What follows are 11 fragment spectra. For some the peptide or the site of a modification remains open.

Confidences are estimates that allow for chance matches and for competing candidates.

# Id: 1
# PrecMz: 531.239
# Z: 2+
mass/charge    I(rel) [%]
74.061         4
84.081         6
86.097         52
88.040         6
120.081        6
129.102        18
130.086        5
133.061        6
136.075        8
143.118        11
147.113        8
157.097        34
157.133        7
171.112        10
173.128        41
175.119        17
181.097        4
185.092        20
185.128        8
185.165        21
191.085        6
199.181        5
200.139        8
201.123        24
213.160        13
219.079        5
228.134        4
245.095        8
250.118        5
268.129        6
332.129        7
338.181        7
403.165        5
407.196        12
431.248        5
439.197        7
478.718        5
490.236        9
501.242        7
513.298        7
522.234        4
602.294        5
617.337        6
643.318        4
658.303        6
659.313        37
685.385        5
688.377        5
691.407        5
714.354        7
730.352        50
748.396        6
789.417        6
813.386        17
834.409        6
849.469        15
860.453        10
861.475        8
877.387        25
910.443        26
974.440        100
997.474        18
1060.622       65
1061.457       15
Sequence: no confident match

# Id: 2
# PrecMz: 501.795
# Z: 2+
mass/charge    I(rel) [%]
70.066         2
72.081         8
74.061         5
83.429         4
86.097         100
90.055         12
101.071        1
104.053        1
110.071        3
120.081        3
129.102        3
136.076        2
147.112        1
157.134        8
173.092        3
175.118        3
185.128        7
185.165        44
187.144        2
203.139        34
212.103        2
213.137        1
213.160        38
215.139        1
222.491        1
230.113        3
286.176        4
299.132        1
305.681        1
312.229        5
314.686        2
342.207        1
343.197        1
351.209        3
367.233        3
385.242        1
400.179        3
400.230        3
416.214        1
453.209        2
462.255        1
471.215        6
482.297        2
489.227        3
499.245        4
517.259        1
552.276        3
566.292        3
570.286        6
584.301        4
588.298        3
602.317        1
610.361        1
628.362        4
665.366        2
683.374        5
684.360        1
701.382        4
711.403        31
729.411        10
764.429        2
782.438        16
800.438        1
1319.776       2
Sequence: unassigned

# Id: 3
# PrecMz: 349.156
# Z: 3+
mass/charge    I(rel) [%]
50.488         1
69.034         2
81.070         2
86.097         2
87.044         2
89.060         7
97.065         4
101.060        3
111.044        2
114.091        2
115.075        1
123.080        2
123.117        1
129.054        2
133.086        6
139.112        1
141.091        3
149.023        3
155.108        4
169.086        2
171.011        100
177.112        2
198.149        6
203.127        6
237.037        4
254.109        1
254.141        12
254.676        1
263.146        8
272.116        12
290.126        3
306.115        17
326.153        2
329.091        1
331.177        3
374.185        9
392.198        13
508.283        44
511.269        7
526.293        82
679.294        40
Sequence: unassigned

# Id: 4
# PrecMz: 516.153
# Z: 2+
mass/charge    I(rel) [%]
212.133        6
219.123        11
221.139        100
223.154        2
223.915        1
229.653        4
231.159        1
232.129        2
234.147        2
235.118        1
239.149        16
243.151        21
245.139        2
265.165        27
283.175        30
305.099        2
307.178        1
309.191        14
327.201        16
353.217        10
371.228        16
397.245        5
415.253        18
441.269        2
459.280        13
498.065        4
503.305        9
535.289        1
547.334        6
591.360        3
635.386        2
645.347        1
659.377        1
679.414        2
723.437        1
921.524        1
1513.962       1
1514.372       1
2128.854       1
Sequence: unknown

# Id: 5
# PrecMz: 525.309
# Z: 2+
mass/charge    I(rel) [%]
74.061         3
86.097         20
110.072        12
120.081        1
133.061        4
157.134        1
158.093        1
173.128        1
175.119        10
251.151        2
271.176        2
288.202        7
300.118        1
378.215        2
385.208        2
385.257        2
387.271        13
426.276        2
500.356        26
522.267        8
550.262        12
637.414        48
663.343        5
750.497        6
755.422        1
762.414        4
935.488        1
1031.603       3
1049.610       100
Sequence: unidentified

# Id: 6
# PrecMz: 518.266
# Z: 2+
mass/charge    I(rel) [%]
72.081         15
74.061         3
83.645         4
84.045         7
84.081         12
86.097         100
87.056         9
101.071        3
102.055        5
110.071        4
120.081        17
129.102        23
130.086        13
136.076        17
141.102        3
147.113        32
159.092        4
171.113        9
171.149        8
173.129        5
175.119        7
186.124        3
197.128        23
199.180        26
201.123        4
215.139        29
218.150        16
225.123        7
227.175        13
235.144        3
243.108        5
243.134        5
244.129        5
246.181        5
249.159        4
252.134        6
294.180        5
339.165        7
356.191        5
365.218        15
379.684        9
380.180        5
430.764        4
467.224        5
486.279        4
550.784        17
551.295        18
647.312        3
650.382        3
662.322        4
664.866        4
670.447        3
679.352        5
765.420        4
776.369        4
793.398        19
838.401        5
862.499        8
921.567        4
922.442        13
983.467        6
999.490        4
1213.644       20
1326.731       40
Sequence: ELNQWFAK - confident, 98%
Ions assigned:
* 84.045 = immonium E-H2O
* 84.081 = immonium K-NH3
* 86.097 = immonium L/I
* 87.056 = immonium N
* 101.071 = immonium Q
* 102.055 = a_1
* 120.081 = immonium F
* 129.102 = y_1-H2O
* 130.086 = y_1-NH3
* 147.113 = y_1
* 159.092 = immonium W
* 201.123 = y_2-NH3
* 215.139 = a_2
* 218.150 = y_2
* 225.123 = b_2-H2O
* 243.108 = int. NQ
* 243.134 = b_2
* 339.165 = b_3-H2O
* 356.191 = int. LNQ
* 365.218 = y_3
* 467.224 = b_4-H2O
* 551.295 = y_4
* 679.352 = y_5
* 776.369 = y_6-NH3
* 793.398 = y_6

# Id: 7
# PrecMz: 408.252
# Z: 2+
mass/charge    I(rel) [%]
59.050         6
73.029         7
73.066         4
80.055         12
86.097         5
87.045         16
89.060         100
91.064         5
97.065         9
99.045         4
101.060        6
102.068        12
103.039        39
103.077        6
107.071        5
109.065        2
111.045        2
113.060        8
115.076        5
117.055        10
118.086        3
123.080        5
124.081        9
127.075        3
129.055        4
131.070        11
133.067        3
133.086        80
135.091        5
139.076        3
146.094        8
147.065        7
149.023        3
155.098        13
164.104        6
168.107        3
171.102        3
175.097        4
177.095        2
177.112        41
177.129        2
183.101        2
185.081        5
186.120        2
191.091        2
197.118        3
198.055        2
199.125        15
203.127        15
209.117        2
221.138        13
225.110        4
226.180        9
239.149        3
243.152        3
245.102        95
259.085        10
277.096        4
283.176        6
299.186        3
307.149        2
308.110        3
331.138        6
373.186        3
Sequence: none found

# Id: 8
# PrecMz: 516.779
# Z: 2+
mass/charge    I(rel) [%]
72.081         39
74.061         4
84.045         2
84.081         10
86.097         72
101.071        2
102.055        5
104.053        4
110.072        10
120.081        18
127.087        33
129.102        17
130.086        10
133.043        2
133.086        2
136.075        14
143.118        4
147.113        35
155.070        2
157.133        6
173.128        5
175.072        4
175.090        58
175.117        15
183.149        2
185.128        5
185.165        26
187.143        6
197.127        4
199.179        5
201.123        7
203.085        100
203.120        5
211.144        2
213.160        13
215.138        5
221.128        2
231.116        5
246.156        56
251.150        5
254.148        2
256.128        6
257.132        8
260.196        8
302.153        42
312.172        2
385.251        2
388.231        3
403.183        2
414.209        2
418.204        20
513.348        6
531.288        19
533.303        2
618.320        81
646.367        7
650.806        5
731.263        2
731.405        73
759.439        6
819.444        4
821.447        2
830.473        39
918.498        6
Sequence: AMVLSLGDAR - confident, 99%
Ions assigned:
* 72.081 = immonium V
* 86.097 = immonium L/I
* 104.053 = immonium M
* 173.128 = int. LS-CO
* 175.090 = a_2
* 175.117 = y_1
* 185.165 = int. VL-CO
* 201.123 = int. LS
* 203.085 = b_2
* 203.120 = int. MV-CO
* 213.160 = int. VL
* 231.116 = int. MV
* 246.156 = y_2
* 302.153 = b_3
* 418.204 = y_4
* 531.288 = y_5
* 618.320 = y_6
* 731.405 = y_7
* 830.473 = y_8

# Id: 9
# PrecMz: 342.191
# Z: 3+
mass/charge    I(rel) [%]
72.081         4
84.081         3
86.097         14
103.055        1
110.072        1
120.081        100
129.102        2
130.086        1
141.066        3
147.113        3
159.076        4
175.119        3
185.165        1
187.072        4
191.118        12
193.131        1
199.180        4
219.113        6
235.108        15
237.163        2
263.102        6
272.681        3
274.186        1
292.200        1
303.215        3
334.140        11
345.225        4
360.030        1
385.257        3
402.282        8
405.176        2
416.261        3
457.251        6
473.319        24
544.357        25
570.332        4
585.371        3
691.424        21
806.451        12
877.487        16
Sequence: FADFAAVRK - confident, 99%
Ions assigned:
* 72.081 = immonium V
* 84.081 = immonium K-NH3
* 120.081 = immonium F
* 129.102 = y_1-H2O
* 130.086 = y_1-NH3
* 147.113 = y_1
* 159.076 = int. AD-CO
* 187.072 = int. AD
* 191.118 = a_2
* 193.131 = y_3-NH3^2+
* 219.113 = b_2
* 235.108 = int. DF-CO
* 237.163 = y_4^2+
* 263.102 = int. DF
* 272.681 = y_5^2+
* 303.215 = y_2
* 334.140 = b_3
* 385.257 = y_3-NH3
* 402.282 = y_3
* 405.176 = int. ADFA
* 473.319 = y_4
* 544.357 = y_5
* 691.424 = y_6
* 806.451 = y_7
* 877.487 = y_8

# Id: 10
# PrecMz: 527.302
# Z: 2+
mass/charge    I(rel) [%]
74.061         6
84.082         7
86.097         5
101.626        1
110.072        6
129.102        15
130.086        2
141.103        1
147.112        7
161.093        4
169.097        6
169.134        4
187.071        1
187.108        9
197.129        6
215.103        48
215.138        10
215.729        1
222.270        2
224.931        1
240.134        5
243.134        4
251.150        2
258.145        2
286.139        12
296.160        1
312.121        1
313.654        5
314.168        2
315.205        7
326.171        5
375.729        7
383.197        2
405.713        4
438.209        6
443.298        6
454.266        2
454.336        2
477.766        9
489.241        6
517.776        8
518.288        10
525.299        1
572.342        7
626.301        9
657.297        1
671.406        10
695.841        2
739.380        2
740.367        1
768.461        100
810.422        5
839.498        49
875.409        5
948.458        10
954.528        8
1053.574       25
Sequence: VDAPVEKPAK - tentative, 50% or VDAPVEKAPK - tentative, 40%
Another sequence also explains some of the peaks.
Ions assigned (top candidate):
* 84.082 = immonium K-NH3
* 129.102 = y_1-H2O
* 130.086 = y_1-NH3
* 141.103 = int. AP-CO
* 147.112 = y_1
* 169.097 = int. AP
* 169.134 = int. PV-CO
* 187.071 = int. DA
* 187.108 = a_2
* 197.129 = int. PV
* 215.103 = b_2
* 258.145 = a_3
* 286.139 = b_3
* 315.205 = y_3
* 326.171 = int. PVE
* 375.729 = y_7-H2O^2+
* 383.197 = b_4
* 443.298 = y_4
* 454.266 = int. PVEK
* 477.766 = y_9^2+
* 518.288 = prec-H2O^2+
* 572.342 = y_5
* 671.406 = y_6
* 768.461 = y_7
* 839.498 = y_8
* 954.528 = y_9

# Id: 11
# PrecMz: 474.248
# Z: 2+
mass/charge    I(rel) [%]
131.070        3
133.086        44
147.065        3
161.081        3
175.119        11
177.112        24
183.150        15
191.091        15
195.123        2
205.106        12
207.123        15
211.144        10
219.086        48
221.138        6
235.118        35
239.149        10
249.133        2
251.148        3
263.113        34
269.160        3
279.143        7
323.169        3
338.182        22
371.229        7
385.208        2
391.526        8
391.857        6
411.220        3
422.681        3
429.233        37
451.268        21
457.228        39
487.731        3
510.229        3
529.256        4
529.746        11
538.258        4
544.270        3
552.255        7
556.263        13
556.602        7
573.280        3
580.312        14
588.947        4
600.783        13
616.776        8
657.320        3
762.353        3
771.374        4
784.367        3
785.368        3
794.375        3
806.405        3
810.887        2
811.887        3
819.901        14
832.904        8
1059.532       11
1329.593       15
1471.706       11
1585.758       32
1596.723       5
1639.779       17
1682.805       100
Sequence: unidentified

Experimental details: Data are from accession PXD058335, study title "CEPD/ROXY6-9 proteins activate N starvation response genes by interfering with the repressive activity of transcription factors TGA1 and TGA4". Biological source: Arabidopsis thaliana. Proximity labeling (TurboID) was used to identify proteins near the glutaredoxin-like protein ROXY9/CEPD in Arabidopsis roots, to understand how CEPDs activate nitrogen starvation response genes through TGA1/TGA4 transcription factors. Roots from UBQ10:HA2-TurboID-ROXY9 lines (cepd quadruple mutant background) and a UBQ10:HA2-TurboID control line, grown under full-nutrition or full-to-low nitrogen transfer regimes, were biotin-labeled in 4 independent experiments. Protease: trypsin. Acquisition was done on Q Exactive HF. Fragments with a clear isotope pattern were recalculated as singly charged ions.